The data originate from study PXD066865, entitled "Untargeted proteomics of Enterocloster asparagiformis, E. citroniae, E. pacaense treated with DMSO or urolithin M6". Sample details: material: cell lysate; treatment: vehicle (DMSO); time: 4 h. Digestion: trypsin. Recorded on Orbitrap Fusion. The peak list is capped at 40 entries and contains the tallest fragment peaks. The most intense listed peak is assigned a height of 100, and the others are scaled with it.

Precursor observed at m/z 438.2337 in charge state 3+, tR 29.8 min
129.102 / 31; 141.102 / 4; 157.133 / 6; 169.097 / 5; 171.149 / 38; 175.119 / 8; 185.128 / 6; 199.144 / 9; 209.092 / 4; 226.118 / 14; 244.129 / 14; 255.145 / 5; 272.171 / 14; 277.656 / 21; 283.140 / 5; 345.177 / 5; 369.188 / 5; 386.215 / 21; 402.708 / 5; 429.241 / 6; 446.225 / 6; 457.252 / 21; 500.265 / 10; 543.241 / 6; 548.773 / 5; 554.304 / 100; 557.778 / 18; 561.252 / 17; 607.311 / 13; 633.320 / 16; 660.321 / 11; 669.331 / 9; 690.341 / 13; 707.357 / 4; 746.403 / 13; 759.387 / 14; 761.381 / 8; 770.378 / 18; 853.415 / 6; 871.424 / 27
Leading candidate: VVDKTTDPANPR
Confidence: 99%
Modified residues: none
Chemical formula: C55H93N17O20
Precursor error: +0.8 ppm
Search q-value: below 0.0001
Precursor neutral mass: 1311.679 Da
Order not fixed by the main ion series: none
Peak identities: int. PA-CO at 141.10, int. PA at 169.10, a2 at 171.15, y1 at 175.12, b2 at 199.14, int. DK at 244.13, y2-NH3 at 255.15, y2 at 272.17, y5(2+) at 277.66, int. PAN at 283.14, int. DKT at 345.18, y3-NH3 at 369.19, y3 at 386.22, int. DKTT at 446.23, y4 at 457.25, y9(2+) at 500.27, y10-H2O(2+) at 548.77, y5 at 554.30, y10(2+) at 557.78, y11(2+) at 607.31, y6 at 669.33, b7 at 759.39, y7 at 770.38, y8-H2O at 853.42, y8 at 871.42